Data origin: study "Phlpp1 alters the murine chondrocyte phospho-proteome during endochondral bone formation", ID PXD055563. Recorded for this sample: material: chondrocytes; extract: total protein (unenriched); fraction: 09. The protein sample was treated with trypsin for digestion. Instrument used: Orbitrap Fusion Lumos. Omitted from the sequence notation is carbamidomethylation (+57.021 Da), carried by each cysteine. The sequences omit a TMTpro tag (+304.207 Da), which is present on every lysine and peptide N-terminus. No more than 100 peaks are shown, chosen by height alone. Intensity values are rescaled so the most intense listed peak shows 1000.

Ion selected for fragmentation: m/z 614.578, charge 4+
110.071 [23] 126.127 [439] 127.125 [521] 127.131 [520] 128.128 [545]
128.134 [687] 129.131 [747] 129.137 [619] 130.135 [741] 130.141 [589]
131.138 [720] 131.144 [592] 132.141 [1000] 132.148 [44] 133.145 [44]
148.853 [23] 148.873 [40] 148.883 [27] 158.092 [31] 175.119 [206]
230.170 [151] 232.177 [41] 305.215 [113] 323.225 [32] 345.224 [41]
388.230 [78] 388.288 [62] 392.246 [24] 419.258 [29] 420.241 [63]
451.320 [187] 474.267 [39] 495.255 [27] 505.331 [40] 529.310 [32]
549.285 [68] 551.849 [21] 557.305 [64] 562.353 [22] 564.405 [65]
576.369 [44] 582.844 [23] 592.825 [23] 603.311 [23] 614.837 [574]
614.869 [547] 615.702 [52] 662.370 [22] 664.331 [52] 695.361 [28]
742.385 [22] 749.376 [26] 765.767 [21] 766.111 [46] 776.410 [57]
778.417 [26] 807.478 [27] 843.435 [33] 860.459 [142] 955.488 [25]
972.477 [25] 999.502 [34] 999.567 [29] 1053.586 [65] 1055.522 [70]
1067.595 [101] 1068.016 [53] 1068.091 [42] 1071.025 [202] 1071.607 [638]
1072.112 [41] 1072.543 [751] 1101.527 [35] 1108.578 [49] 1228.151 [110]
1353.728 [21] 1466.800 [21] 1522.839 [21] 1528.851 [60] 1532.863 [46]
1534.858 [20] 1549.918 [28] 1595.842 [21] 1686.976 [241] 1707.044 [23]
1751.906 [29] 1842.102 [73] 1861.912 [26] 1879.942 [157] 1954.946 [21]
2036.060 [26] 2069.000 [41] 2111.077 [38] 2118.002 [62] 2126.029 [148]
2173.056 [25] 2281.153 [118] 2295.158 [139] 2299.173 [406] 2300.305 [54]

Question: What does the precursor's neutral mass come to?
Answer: 2454.283 Da; that is (m/z − 1.00728) times 4.

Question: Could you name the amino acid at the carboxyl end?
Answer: Arginine, symbol R.

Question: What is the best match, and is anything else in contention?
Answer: DELNEKEETREEAVR 99%

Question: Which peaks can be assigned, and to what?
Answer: 126.127: tag reporter, 127.125: tag reporter, 127.131: tag reporter, 128.128: tag reporter, 128.134: tag reporter, 129.131: tag reporter, 129.137: tag reporter, 130.135: tag reporter, 130.141: tag reporter, 131.138: tag reporter, 131.144: tag reporter, 132.141: tag reporter, 132.148: tag reporter, 133.145: tag reporter, 158.092: y1-NH3, 175.119: y1, 305.215: whole tag, 345.224: y3, 392.246: a1, 420.241: b1, 474.267: y4, 495.255: y8^2+, 549.285: b2, 603.311: y5, 662.370: b3, 742.385: y6-NH3, 776.410: b4, 843.435: y7-NH3, 860.459: y7, 972.477: y8-NH3, 1101.527: y9-NH3, 1228.151: p^2+, 1466.800: b7, 1595.842: b8, 2036.060: y14, 2111.077: b12

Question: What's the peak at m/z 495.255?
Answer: At m/z 495.255: y8^2+, corresponding to the last 8 residues (ETREEAVR), charge 2+.

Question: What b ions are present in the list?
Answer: b1, b2, b3, b4, b7, b8 and b12.